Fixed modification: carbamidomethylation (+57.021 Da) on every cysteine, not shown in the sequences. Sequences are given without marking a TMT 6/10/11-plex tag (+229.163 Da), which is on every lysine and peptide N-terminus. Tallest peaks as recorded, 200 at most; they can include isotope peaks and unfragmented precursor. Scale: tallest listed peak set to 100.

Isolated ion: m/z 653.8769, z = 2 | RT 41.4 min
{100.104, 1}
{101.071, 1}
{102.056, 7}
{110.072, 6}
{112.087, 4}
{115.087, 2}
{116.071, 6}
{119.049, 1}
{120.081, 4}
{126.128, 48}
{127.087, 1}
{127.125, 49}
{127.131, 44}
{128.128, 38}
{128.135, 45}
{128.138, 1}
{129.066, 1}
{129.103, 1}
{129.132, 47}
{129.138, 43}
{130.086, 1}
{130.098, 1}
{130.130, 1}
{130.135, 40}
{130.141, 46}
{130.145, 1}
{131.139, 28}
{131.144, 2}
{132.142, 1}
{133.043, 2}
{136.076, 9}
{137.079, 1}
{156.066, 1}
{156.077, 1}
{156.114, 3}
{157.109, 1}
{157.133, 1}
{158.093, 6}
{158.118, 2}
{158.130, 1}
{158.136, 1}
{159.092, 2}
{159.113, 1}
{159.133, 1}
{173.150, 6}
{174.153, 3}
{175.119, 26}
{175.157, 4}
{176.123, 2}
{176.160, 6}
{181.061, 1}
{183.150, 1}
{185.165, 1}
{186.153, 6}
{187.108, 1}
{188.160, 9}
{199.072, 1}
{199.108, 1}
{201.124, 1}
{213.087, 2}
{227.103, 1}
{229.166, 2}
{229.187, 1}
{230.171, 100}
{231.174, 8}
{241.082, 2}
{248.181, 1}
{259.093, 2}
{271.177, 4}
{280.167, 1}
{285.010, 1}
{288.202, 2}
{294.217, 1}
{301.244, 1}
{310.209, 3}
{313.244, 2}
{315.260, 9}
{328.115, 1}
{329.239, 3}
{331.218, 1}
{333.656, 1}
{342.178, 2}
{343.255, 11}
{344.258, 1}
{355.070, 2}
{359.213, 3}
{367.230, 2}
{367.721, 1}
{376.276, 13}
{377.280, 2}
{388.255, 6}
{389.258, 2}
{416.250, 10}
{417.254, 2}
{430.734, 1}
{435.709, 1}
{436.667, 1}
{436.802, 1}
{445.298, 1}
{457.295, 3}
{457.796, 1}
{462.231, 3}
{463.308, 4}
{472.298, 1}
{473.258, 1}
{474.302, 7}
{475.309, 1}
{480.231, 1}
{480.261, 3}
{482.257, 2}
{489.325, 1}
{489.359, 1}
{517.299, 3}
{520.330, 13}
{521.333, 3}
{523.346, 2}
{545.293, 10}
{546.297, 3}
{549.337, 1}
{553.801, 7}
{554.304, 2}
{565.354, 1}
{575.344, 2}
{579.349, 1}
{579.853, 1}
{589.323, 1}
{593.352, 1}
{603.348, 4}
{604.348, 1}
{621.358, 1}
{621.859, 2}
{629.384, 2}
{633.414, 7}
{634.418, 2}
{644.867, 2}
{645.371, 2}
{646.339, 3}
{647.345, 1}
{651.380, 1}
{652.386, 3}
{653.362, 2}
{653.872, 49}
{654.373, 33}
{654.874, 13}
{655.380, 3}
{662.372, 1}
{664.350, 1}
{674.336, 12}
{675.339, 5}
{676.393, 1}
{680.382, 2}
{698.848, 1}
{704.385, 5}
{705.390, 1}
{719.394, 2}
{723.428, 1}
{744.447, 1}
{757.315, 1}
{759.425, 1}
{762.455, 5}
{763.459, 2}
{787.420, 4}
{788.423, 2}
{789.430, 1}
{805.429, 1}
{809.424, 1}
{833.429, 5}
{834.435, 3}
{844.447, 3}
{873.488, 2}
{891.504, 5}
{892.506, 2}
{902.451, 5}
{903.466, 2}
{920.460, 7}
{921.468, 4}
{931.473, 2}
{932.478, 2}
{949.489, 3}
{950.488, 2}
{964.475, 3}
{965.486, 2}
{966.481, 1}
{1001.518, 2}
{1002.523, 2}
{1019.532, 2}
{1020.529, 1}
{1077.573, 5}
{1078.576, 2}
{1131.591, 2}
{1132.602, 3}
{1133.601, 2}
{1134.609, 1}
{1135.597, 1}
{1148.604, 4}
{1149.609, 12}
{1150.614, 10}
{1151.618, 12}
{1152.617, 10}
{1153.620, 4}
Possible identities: {"WQ[+0.9840]ELGSK": 0.99}
Mods: deamidation on Q2
Elemental formula: C54[13C]8H97N11[15N]2O17
Intensity explained: 68%
Bonds covered: 6 of 6
Source protein: Myosin-binding protein C, fast-type (Mybpc2, Q5XKE0)
Residues: 89-95
Species: Mus musculus
Precursor neutral mass: 1305.739 Da
Residues whose order the peaks leave open: none
Identified fragments: 102.056 = Imm-E | 126.128 = tag reporter | 127.125 = tag reporter | 127.131 = tag reporter | 128.128 = tag reporter | 128.135 = tag reporter | 128.138 = tag reporter | 129.132 = tag reporter | 129.138 = tag reporter | 130.130 = tag reporter | 130.135 = tag reporter | 130.141 = tag reporter | 130.145 = tag reporter | 131.139 = tag reporter | 131.144 = tag reporter | 132.142 = tag reporter isotope | 159.092 = Imm-W | 230.171 = whole tag | 231.174 = whole tag isotope | 376.276 = y1+ | 377.280 = y1+ isotope | 388.255 = a1+ | 389.258 = a1+ isotope | 416.250 = b1+ | 417.254 = b1+ isotope | 445.298 = y2-H2O+ | 463.308 = y2+ | 517.299 = a2+ | 520.330 = y3+ | 521.333 = y3+ isotope | 545.293 = b2+ | 546.297 = b2+ isotope | 633.414 = y4+ | 634.418 = y4+ isotope | 644.867 = prec-H2O++ | 645.371 = prec-H2O++ isotope | 646.339 = a3+ | 647.345 = a3+ isotope | 653.872 = prec++ | 654.373 = prec++ isotope | 654.874 = prec++ 2nd isotope | 655.380 = prec++ 3rd isotope | 674.336 = b3+ | 675.339 = b3+ isotope | 744.447 = y5-H2O+ | 759.425 = a4+ | 762.455 = y5+ | 763.459 = y5+ isotope | 787.420 = b4+ | 788.423 = b4+ isotope | 789.430 = b4+ 2nd isotope | 844.447 = b5+ | 873.488 = y6-H2O+ | 891.504 = y6+ | 892.506 = y6+ isotope | 931.473 = b6+ | 932.478 = b6+ isotope

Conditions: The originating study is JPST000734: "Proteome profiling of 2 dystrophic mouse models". The sample analysed here came from Mus musculus. Sample conditions: strain: C57BL/6 background; material: tibialis anterior muscle; health: mixed: healthy and Duchenne muscular dystrophy models; multiplexed genotypes: wild type, mdx, mdx52 (3 mice each); fraction: IEF fraction 48. Digested with trypsin. Instrument = Q Exactive; fragmentation = HCD.